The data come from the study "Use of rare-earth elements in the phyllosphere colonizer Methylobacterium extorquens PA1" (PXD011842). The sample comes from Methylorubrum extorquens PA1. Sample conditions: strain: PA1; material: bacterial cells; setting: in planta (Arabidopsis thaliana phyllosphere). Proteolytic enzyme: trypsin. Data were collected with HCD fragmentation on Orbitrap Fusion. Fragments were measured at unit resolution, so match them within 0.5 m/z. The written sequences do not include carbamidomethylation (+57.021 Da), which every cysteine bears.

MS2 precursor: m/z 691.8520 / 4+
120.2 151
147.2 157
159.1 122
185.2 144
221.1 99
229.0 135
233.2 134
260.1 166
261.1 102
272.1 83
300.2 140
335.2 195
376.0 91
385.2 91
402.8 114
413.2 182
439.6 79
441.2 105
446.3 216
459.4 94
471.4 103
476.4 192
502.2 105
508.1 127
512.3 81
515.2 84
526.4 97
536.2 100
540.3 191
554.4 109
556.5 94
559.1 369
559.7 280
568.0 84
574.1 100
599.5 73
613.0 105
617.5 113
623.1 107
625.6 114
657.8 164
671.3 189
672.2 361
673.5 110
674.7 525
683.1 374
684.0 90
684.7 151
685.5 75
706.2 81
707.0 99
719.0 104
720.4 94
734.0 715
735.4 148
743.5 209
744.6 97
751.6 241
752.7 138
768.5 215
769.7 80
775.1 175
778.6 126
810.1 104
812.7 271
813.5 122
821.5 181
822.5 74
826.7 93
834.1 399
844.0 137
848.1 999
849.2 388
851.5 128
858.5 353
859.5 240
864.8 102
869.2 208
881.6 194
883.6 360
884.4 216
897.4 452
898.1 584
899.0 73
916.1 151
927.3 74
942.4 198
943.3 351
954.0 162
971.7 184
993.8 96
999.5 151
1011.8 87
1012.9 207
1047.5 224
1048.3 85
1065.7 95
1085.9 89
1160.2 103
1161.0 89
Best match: IDTYRVDRDDCGPMVLDALLWIK (prob. 99%)
PTMs: only the fixed ones | Calculated mass: 2763.3724 Da | Backbone bonds with an ion: 12 of 22 | Protein match: Succinate dehydrogenase iron-sulfur subunit (sdhB, Q84FZ2) | Protein's organism: Methylorubrum extorquens
Explained peaks:
mz,ion
147.2,y(1)
159.1,imm. W
229.0,b(2)
260.1,y(2)
446.3,y(3)
559.1,y(4) or b(9)-H2O++
568.0,b(9)++
625.6,b(10)++
672.2,y(5)
674.7,b(17)+++
734.0,b(12)++
743.5,y(6)
744.6,y(6) M+1
848.1,b(14)++
858.5,y(7)
859.5,y(7) M+1
897.4,b(15)++
954.0,b(16)++
971.7,y(8)
1011.8,b(17)++
1160.2,b(20)++